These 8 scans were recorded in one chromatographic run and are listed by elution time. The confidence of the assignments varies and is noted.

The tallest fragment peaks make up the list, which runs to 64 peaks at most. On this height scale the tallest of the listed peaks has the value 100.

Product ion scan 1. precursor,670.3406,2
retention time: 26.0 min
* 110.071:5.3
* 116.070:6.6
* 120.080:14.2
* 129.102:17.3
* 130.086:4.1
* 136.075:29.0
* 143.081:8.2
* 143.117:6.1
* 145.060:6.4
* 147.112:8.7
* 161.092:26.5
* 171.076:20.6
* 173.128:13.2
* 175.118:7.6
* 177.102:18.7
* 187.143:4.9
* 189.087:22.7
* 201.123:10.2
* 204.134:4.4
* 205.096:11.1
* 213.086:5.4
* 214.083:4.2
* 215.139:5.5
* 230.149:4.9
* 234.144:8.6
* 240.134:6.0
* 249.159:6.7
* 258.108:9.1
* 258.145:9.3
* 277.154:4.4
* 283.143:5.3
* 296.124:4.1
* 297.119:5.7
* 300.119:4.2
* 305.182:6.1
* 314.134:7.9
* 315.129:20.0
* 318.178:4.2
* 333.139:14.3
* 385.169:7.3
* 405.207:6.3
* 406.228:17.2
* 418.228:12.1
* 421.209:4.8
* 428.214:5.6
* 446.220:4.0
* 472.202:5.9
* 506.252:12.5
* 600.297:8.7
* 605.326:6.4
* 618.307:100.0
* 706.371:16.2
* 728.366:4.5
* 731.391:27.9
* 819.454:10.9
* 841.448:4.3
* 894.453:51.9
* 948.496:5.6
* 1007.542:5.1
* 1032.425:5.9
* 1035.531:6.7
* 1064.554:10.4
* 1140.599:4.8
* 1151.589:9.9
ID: TSSGIYLPDTASK
Confidence: high, 99%
Matched peaks:
* 110.071:5.3 = none
* 116.070:6.6 = none
* 120.080:14.2 = none
* 129.102:17.3 = y1-H2O
* 130.086:4.1 = y1-NH3
* 136.075:29.0 = Y immonium
* 143.081:8.2 = none
* 143.117:6.1 = none
* 145.060:6.4 = SG internal
* 147.112:8.7 = y1
* 161.092:26.5 = a2
* 171.076:20.6 = b2-H2O
* 173.128:13.2 = none
* 175.118:7.6 = none
* 177.102:18.7 = none
* 187.143:4.9 = none
* 189.087:22.7 = b2
* 201.123:10.2 = none
* 204.134:4.4 = none
* 205.096:11.1 = none
* 213.086:5.4 = PD internal
* 214.083:4.2 = none
* 215.139:5.5 = none
* 230.149:4.9 = none
* 234.144:8.6 = y2
* 240.134:6.0 = SGI-H2O internal
* 249.159:6.7 = IY-CO internal
* 258.108:9.1 = b3-H2O
* 258.145:9.3 = SGI internal
* 277.154:4.4 = IY internal
* 283.143:5.3 = none
* 296.124:4.1 = PDT-H2O internal
* 297.119:5.7 = none
* 300.119:4.2 = none
* 305.182:6.1 = y3
* 314.134:7.9 = PDT internal
* 315.129:20.0 = b4-H2O
* 318.178:4.2 = none
* 333.139:14.3 = b4
* 385.169:7.3 = PDTA internal
* 405.207:6.3 = none
* 406.228:17.2 = y4
* 418.228:12.1 = a5
* 421.209:4.8 = SGIY internal
* 428.214:5.6 = b5-H2O
* 446.220:4.0 = b5
* 472.202:5.9 = PDTAS internal
* 506.252:12.5 = none
* 600.297:8.7 = y6-H2O
* 605.326:6.4 = none
* 618.307:100.0 = y6
* 706.371:16.2 = none
* 728.366:4.5 = none
* 731.391:27.9 = y7
* 819.454:10.9 = none
* 841.448:4.3 = none
* 894.453:51.9 = y8
* 948.496:5.6 = none
* 1007.542:5.1 = y9
* 1032.425:5.9 = none
* 1035.531:6.7 = none
* 1064.554:10.4 = y10
* 1140.599:4.8 = none
* 1151.589:9.9 = y11

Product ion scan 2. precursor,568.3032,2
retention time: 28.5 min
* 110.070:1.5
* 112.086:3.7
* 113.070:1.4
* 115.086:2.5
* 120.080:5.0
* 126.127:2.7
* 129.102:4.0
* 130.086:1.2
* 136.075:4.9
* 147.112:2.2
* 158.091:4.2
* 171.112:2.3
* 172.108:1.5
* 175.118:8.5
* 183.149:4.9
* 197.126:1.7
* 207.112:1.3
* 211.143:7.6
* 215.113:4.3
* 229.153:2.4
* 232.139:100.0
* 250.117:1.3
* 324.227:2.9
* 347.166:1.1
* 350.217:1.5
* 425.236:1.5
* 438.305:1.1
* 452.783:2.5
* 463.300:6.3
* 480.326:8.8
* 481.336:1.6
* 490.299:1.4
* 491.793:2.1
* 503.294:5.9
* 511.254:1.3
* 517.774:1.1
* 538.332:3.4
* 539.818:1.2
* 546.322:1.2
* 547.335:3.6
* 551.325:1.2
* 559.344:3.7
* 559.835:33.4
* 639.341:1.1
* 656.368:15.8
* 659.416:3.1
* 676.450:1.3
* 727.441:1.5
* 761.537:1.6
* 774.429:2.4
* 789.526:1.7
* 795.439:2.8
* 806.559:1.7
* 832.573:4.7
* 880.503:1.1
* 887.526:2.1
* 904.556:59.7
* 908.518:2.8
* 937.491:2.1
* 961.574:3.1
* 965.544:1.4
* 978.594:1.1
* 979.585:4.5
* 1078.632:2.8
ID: TPYDLSAQLK
Confidence: fairly high, 90%
Matched peaks:
* 110.070:1.5 = none
* 112.086:3.7 = none
* 113.070:1.4 = none
* 115.086:2.5 = none
* 120.080:5.0 = none
* 126.127:2.7 = none
* 129.102:4.0 = y1-H2O
* 130.086:1.2 = y1-NH3
* 136.075:4.9 = Y immonium
* 147.112:2.2 = y1
* 158.091:4.2 = none
* 171.112:2.3 = a2
* 172.108:1.5 = none
* 175.118:8.5 = none
* 183.149:4.9 = none
* 197.126:1.7 = none
* 207.112:1.3 = none
* 211.143:7.6 = none
* 215.113:4.3 = none
* 229.153:2.4 = none
* 232.139:100.0 = none
* 250.117:1.3 = none
* 324.227:2.9 = none
* 347.166:1.1 = none
* 350.217:1.5 = none
* 425.236:1.5 = none
* 438.305:1.1 = none
* 452.783:2.5 = none
* 463.300:6.3 = none
* 480.326:8.8 = none
* 481.336:1.6 = none
* 490.299:1.4 = none
* 491.793:2.1 = none
* 503.294:5.9 = none
* 511.254:1.3 = none
* 517.774:1.1 = y9++
* 538.332:3.4 = none
* 539.818:1.2 = none
* 546.322:1.2 = y5
* 547.335:3.6 = none
* 551.325:1.2 = none
* 559.344:3.7 = none
* 559.835:33.4 = none
* 639.341:1.1 = none
* 656.368:15.8 = none
* 659.416:3.1 = none
* 676.450:1.3 = none
* 727.441:1.5 = none
* 761.537:1.6 = none
* 774.429:2.4 = y7
* 789.526:1.7 = none
* 795.439:2.8 = none
* 806.559:1.7 = none
* 832.573:4.7 = none
* 880.503:1.1 = none
* 887.526:2.1 = none
* 904.556:59.7 = none
* 908.518:2.8 = none
* 937.491:2.1 = y8
* 961.574:3.1 = none
* 965.544:1.4 = none
* 978.594:1.1 = none
* 979.585:4.5 = none
* 1078.632:2.8 = none

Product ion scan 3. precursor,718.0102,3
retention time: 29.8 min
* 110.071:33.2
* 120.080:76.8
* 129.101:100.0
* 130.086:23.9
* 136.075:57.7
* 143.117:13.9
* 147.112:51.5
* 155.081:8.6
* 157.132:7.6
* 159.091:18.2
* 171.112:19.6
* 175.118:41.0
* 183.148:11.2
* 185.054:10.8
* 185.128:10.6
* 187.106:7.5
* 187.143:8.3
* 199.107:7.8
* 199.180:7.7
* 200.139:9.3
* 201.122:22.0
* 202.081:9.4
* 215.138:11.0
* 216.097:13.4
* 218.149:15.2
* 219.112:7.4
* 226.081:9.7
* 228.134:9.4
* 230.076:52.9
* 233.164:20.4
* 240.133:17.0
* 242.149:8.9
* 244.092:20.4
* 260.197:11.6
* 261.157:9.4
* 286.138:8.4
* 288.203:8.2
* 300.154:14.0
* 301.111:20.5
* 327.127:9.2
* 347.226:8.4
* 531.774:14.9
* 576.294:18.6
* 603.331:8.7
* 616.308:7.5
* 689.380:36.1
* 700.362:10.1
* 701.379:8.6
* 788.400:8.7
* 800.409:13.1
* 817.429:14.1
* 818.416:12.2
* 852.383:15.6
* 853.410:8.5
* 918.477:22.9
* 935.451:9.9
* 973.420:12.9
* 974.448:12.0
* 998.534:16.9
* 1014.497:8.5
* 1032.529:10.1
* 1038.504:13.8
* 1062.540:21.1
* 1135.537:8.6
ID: DNAAQKTEDFNTQLNDSLK
Confidence: high, 99%
Matched peaks:
* 110.071:33.2 = none
* 120.080:76.8 = F immonium
* 129.101:100.0 = y1-H2O
* 130.086:23.9 = y1-NH3
* 136.075:57.7 = none
* 143.117:13.9 = none
* 147.112:51.5 = y1
* 155.081:8.6 = none
* 157.132:7.6 = none
* 159.091:18.2 = none
* 171.112:19.6 = none
* 175.118:41.0 = none
* 183.148:11.2 = none
* 185.054:10.8 = none
* 185.128:10.6 = none
* 187.106:7.5 = none
* 187.143:8.3 = none
* 199.107:7.8 = none
* 199.180:7.7 = none
* 200.139:9.3 = none
* 201.122:22.0 = none
* 202.081:9.4 = a2
* 215.138:11.0 = none
* 216.097:13.4 = none
* 218.149:15.2 = none
* 219.112:7.4 = none
* 226.081:9.7 = none
* 228.134:9.4 = none
* 230.076:52.9 = b2
* 233.164:20.4 = none
* 240.133:17.0 = none
* 242.149:8.9 = none
* 244.092:20.4 = none
* 260.197:11.6 = y2
* 261.157:9.4 = none
* 286.138:8.4 = none
* 288.203:8.2 = none
* 300.154:14.0 = none
* 301.111:20.5 = b3
* 327.127:9.2 = none
* 347.226:8.4 = y3
* 531.774:14.9 = none
* 576.294:18.6 = y5
* 603.331:8.7 = none
* 616.308:7.5 = none
* 689.380:36.1 = y6
* 700.362:10.1 = none
* 701.379:8.6 = none
* 788.400:8.7 = none
* 800.409:13.1 = y7-NH3
* 817.429:14.1 = y7
* 818.416:12.2 = none
* 852.383:15.6 = none
* 853.410:8.5 = none
* 918.477:22.9 = y8
* 935.451:9.9 = none
* 973.420:12.9 = b9
* 974.448:12.0 = none
* 998.534:16.9 = none
* 1014.497:8.5 = y9-H2O
* 1032.529:10.1 = y9
* 1038.504:13.8 = none
* 1062.540:21.1 = none
* 1135.537:8.6 = none

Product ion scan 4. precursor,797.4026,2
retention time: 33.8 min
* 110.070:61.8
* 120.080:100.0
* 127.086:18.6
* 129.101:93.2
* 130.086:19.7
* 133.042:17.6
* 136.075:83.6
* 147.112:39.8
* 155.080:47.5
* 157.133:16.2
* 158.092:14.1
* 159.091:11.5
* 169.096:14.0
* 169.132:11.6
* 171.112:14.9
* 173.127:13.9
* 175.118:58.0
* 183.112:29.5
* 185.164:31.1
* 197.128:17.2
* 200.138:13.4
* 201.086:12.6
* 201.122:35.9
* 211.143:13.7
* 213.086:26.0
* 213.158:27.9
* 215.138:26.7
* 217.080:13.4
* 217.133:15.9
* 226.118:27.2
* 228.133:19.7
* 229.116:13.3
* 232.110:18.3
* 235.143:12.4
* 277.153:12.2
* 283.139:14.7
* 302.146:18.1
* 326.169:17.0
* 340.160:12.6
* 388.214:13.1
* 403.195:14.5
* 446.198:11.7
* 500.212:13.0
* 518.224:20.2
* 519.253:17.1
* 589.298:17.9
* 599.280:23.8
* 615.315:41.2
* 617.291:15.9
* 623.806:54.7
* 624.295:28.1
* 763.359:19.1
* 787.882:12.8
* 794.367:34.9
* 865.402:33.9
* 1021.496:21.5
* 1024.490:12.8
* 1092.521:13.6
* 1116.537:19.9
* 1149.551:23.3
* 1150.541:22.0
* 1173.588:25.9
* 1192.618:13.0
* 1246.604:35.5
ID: VTFPGAGVAGIC(+57.02)TSEK
Confidence: high, 99%
Matched peaks:
* 110.070:61.8 = none
* 120.080:100.0 = F immonium
* 127.086:18.6 = none
* 129.101:93.2 = y1-H2O
* 130.086:19.7 = y1-NH3
* 133.042:17.6 = C(cam) immonium
* 136.075:83.6 = none
* 147.112:39.8 = y1
* 155.080:47.5 = none
* 157.133:16.2 = none
* 158.092:14.1 = none
* 159.091:11.5 = none
* 169.096:14.0 = none
* 169.132:11.6 = none
* 171.112:14.9 = none
* 173.127:13.9 = a2
* 175.118:58.0 = none
* 183.112:29.5 = b2-H2O
* 185.164:31.1 = none
* 197.128:17.2 = none
* 200.138:13.4 = none
* 201.086:12.6 = none
* 201.122:35.9 = b2
* 211.143:13.7 = none
* 213.086:26.0 = none
* 213.158:27.9 = none
* 215.138:26.7 = none
* 217.080:13.4 = none
* 217.133:15.9 = none
* 226.118:27.2 = PGA internal
* 228.133:19.7 = AGV internal
* 229.116:13.3 = none
* 232.110:18.3 = none
* 235.143:12.4 = none
* 277.153:12.2 = none
* 283.139:14.7 = PGAG internal
* 302.146:18.1 = FPG internal
* 326.169:17.0 = none
* 340.160:12.6 = none
* 388.214:13.1 = none
* 403.195:14.5 = TFPG internal
* 446.198:11.7 = none
* 500.212:13.0 = none
* 518.224:20.2 = none
* 519.253:17.1 = none
* 589.298:17.9 = none
* 599.280:23.8 = none
* 615.315:41.2 = none
* 617.291:15.9 = none
* 623.806:54.7 = y13++
* 624.295:28.1 = none
* 763.359:19.1 = none
* 787.882:12.8 = none
* 794.367:34.9 = y7
* 865.402:33.9 = y8
* 1021.496:21.5 = y10
* 1024.490:12.8 = none
* 1092.521:13.6 = y11
* 1116.537:19.9 = none
* 1149.551:23.3 = y12
* 1150.541:22.0 = none
* 1173.588:25.9 = none
* 1192.618:13.0 = none
* 1246.604:35.5 = y13

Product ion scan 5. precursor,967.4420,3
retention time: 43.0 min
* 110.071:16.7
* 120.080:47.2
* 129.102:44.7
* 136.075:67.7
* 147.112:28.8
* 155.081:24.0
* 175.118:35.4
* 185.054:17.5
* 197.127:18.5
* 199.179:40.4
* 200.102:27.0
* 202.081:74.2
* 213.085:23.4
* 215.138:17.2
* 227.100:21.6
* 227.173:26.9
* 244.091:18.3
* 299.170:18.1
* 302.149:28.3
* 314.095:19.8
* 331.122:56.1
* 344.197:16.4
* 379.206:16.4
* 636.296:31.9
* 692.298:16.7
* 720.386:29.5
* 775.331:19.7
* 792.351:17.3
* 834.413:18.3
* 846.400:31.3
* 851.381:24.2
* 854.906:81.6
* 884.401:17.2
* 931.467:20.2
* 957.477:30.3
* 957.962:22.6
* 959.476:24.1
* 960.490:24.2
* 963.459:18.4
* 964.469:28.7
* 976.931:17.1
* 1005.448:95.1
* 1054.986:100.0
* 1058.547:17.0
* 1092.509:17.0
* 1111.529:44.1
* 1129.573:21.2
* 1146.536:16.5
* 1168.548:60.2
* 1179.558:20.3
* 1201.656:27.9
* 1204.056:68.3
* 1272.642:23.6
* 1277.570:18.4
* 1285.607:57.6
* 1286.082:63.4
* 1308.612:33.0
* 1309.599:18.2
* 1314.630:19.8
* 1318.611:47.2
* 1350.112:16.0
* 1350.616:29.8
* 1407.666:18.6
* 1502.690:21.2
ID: SNEYANLVGGERYEPEEENPMLGFR
Confidence: high, 99%
Matched peaks:
* 110.071:16.7 = none
* 120.080:47.2 = F immonium
* 129.102:44.7 = none
* 136.075:67.7 = Y immonium
* 147.112:28.8 = none
* 155.081:24.0 = none
* 175.118:35.4 = y1
* 185.054:17.5 = b2-NH3
* 197.127:18.5 = none
* 199.179:40.4 = none
* 200.102:27.0 = none
* 202.081:74.2 = b2
* 213.085:23.4 = none
* 215.138:17.2 = none
* 227.100:21.6 = EP internal
* 227.173:26.9 = none
* 244.091:18.3 = NE internal
* 299.170:18.1 = ANL internal
* 302.149:28.3 = none
* 314.095:19.8 = b3-NH3
* 331.122:56.1 = b3
* 344.197:16.4 = none
* 379.206:16.4 = y3
* 636.296:31.9 = none
* 692.298:16.7 = none
* 720.386:29.5 = y6
* 775.331:19.7 = b7-NH3
* 792.351:17.3 = b7
* 834.413:18.3 = y7
* 846.400:31.3 = none
* 851.381:24.2 = none
* 854.906:81.6 = none
* 884.401:17.2 = none
* 931.467:20.2 = none
* 957.477:30.3 = none
* 957.962:22.6 = none
* 959.476:24.1 = none
* 960.490:24.2 = none
* 963.459:18.4 = y8
* 964.469:28.7 = none
* 976.931:17.1 = y16++
* 1005.448:95.1 = b10
* 1054.986:100.0 = y18++
* 1058.547:17.0 = none
* 1092.509:17.0 = y9
* 1111.529:44.1 = y19++
* 1129.573:21.2 = none
* 1146.536:16.5 = none
* 1168.548:60.2 = y20++
* 1179.558:20.3 = none
* 1201.656:27.9 = none
* 1204.056:68.3 = y21++
* 1272.642:23.6 = none
* 1277.570:18.4 = none
* 1285.607:57.6 = y22++
* 1286.082:63.4 = none
* 1308.612:33.0 = none
* 1309.599:18.2 = none
* 1314.630:19.8 = none
* 1318.611:47.2 = y11
* 1350.112:16.0 = y23++
* 1350.616:29.8 = y23++ isotope
* 1407.666:18.6 = none
* 1502.690:21.2 = none

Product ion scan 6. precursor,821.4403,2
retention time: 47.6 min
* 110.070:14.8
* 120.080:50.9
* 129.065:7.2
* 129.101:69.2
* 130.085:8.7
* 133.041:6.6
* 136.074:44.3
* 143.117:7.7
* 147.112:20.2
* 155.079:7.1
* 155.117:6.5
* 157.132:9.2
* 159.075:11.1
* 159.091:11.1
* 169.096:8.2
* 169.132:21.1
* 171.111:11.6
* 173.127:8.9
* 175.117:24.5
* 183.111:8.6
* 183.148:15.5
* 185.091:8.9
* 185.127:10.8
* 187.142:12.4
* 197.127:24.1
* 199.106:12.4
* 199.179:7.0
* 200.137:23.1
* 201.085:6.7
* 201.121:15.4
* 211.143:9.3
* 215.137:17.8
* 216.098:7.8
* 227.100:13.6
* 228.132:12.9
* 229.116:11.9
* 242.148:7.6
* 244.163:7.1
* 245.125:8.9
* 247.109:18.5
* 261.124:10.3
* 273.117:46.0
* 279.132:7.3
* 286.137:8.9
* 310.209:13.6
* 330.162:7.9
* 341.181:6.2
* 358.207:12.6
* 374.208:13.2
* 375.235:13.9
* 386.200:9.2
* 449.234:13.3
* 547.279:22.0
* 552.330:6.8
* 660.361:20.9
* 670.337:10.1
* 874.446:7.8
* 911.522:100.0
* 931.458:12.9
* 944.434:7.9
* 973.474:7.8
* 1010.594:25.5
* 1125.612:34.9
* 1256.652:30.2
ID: TGNIMDVPVGEALLGR
Confidence: fairly high, 90%
Matched peaks:
* 110.070:14.8 = none
* 120.080:50.9 = none
* 129.065:7.2 = none
* 129.101:69.2 = none
* 130.085:8.7 = none
* 133.041:6.6 = none
* 136.074:44.3 = none
* 143.117:7.7 = none
* 147.112:20.2 = none
* 155.079:7.1 = none
* 155.117:6.5 = none
* 157.132:9.2 = none
* 159.075:11.1 = b2
* 159.091:11.1 = none
* 169.096:8.2 = none
* 169.132:21.1 = none
* 171.111:11.6 = none
* 173.127:8.9 = none
* 175.117:24.5 = y1
* 183.111:8.6 = none
* 183.148:15.5 = none
* 185.091:8.9 = none
* 185.127:10.8 = none
* 187.142:12.4 = none
* 197.127:24.1 = none
* 199.106:12.4 = none
* 199.179:7.0 = none
* 200.137:23.1 = none
* 201.085:6.7 = none
* 201.121:15.4 = none
* 211.143:9.3 = none
* 215.137:17.8 = none
* 216.098:7.8 = none
* 227.100:13.6 = none
* 228.132:12.9 = none
* 229.116:11.9 = none
* 242.148:7.6 = none
* 244.163:7.1 = none
* 245.125:8.9 = a3
* 247.109:18.5 = none
* 261.124:10.3 = none
* 273.117:46.0 = b3
* 279.132:7.3 = none
* 286.137:8.9 = VGE internal
* 310.209:13.6 = none
* 330.162:7.9 = none
* 341.181:6.2 = none
* 358.207:12.6 = a4
* 374.208:13.2 = none
* 375.235:13.9 = none
* 386.200:9.2 = b4
* 449.234:13.3 = none
* 547.279:22.0 = none
* 552.330:6.8 = none
* 660.361:20.9 = none
* 670.337:10.1 = none
* 874.446:7.8 = none
* 911.522:100.0 = y9
* 931.458:12.9 = none
* 944.434:7.9 = none
* 973.474:7.8 = none
* 1010.594:25.5 = y10
* 1125.612:34.9 = y11
* 1256.652:30.2 = y12

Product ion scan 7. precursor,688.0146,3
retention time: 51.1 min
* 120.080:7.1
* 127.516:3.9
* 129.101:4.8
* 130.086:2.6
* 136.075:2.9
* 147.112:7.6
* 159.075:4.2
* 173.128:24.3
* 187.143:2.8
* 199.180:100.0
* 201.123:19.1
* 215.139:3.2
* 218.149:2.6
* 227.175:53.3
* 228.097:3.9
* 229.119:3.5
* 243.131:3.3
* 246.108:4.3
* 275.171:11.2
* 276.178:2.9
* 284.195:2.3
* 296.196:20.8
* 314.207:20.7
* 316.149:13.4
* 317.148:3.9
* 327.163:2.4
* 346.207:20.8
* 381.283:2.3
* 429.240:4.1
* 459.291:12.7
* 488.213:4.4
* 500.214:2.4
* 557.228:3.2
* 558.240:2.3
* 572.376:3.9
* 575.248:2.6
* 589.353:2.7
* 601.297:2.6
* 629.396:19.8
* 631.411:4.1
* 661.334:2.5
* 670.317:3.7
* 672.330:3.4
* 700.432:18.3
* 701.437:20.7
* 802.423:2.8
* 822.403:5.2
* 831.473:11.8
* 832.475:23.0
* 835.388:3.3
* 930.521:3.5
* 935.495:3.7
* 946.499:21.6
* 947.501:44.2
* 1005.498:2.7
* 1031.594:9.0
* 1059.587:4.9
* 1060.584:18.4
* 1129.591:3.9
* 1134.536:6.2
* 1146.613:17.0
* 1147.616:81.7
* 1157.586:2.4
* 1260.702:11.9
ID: ITSGPNWEEILGGEFEKR
Confidence: low, 60%
Alternatives: DDLDLIASC(+57.02)HTKSFQLAK, very low, 10%; none of these, very low, 30%
The fragments do not clearly separate these candidates.
Matched peaks (best match):
* 120.080:7.1 = F immonium
* 127.516:3.9 = none
* 129.101:4.8 = none
* 130.086:2.6 = none
* 136.075:2.9 = none
* 147.112:7.6 = none
* 159.075:4.2 = none
* 173.128:24.3 = none
* 187.143:2.8 = a2
* 199.180:100.0 = none
* 201.123:19.1 = none
* 215.139:3.2 = b2
* 218.149:2.6 = none
* 227.175:53.3 = none
* 228.097:3.9 = none
* 229.119:3.5 = none
* 243.131:3.3 = none
* 246.108:4.3 = none
* 275.171:11.2 = none
* 276.178:2.9 = none
* 284.195:2.3 = none
* 296.196:20.8 = none
* 314.207:20.7 = none
* 316.149:13.4 = none
* 317.148:3.9 = none
* 327.163:2.4 = none
* 346.207:20.8 = none
* 381.283:2.3 = none
* 429.240:4.1 = none
* 459.291:12.7 = none
* 488.213:4.4 = none
* 500.214:2.4 = none
* 557.228:3.2 = none
* 558.240:2.3 = none
* 572.376:3.9 = none
* 575.248:2.6 = none
* 589.353:2.7 = none
* 601.297:2.6 = none
* 629.396:19.8 = none
* 631.411:4.1 = none
* 661.334:2.5 = none
* 670.317:3.7 = none
* 672.330:3.4 = none
* 700.432:18.3 = none
* 701.437:20.7 = none
* 802.423:2.8 = none
* 822.403:5.2 = y7
* 831.473:11.8 = none
* 832.475:23.0 = none
* 835.388:3.3 = none
* 930.521:3.5 = none
* 935.495:3.7 = y8
* 946.499:21.6 = none
* 947.501:44.2 = none
* 1005.498:2.7 = none
* 1031.594:9.0 = none
* 1059.587:4.9 = none
* 1060.584:18.4 = none
* 1129.591:3.9 = none
* 1134.536:6.2 = none
* 1146.613:17.0 = none
* 1147.616:81.7 = none
* 1157.586:2.4 = none
* 1260.702:11.9 = none
Apparently also in the isolation window: ILSLDMAGLIAGAK (2+), giving 147.112 y1, 218.149 y2, 227.175 b2, 275.171 y3, 314.207 b3, 346.207 y4, 459.291 y5, 572.376 y6, 629.396 y7, 700.432 y8, 831.473 y9, 946.499 y10, 1059.587 y11, 1146.613 y12

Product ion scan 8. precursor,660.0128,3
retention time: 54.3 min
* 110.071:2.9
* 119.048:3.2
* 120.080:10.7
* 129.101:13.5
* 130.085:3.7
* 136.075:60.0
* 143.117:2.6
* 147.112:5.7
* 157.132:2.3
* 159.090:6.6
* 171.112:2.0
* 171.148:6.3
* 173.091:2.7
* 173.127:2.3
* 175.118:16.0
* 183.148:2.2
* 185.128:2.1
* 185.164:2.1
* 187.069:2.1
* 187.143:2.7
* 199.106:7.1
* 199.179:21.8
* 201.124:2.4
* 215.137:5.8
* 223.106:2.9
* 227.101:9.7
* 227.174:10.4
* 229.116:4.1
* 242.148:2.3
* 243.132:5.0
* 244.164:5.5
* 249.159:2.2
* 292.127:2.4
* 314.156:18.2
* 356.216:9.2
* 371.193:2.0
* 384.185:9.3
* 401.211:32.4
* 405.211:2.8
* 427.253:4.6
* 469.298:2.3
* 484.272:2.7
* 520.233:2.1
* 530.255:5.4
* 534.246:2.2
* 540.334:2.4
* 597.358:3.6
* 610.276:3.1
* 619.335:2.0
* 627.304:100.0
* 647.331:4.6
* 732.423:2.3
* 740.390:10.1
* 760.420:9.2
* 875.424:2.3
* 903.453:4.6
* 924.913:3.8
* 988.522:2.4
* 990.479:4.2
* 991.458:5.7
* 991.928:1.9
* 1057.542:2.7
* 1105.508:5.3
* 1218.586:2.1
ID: IIELAGYLDSYIPEPER
Confidence: high, 99%
Matched peaks:
* 110.071:2.9 = none
* 119.048:3.2 = none
* 120.080:10.7 = none
* 129.101:13.5 = none
* 130.085:3.7 = none
* 136.075:60.0 = Y immonium
* 143.117:2.6 = none
* 147.112:5.7 = none
* 157.132:2.3 = LA-CO internal
* 159.090:6.6 = none
* 171.112:2.0 = none
* 171.148:6.3 = none
* 173.091:2.7 = none
* 173.127:2.3 = none
* 175.118:16.0 = y1
* 183.148:2.2 = none
* 185.128:2.1 = LA internal
* 185.164:2.1 = none
* 187.069:2.1 = none
* 187.143:2.7 = none
* 199.106:7.1 = PE-CO internal
* 199.179:21.8 = a2
* 201.124:2.4 = LD-CO internal
* 215.137:5.8 = IE-CO internal
* 223.106:2.9 = none
* 227.101:9.7 = PE internal
* 227.174:10.4 = b2
* 229.116:4.1 = LD internal
* 242.148:2.3 = LAG internal
* 243.132:5.0 = IE internal
* 244.164:5.5 = none
* 249.159:2.2 = none
* 292.127:2.4 = AGY internal
* 314.156:18.2 = y5++
* 356.216:9.2 = b3
* 371.193:2.0 = ELAG internal
* 384.185:9.3 = y3-NH3
* 401.211:32.4 = y3
* 405.211:2.8 = LAGY internal
* 427.253:4.6 = IELA internal
* 469.298:2.3 = b4
* 484.272:2.7 = none
* 520.233:2.1 = none
* 530.255:5.4 = y4
* 534.246:2.2 = none
* 540.334:2.4 = b5
* 597.358:3.6 = b6
* 610.276:3.1 = y5-NH3
* 619.335:2.0 = none
* 627.304:100.0 = y5
* 647.331:4.6 = none
* 732.423:2.3 = a7
* 740.390:10.1 = y6
* 760.420:9.2 = b7
* 875.424:2.3 = none
* 903.453:4.6 = y7
* 924.913:3.8 = none
* 988.522:2.4 = b9
* 990.479:4.2 = y8
* 991.458:5.7 = none
* 991.928:1.9 = none
* 1057.542:2.7 = b10-H2O
* 1105.508:5.3 = y9
* 1218.586:2.1 = y10

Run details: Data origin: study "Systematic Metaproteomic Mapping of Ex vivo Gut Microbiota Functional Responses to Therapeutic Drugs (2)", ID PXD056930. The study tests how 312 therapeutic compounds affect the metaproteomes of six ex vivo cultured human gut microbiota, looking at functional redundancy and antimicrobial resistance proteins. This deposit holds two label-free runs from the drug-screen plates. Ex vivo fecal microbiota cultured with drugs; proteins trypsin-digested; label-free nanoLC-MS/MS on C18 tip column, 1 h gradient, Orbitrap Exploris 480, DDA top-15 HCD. Recorded for this sample: organism: human gut metagenome; material: feces (ex vivo cultured gut microbiota). Digested with trypsin. Data were collected with HCD fragmentation on Orbitrap Exploris 480.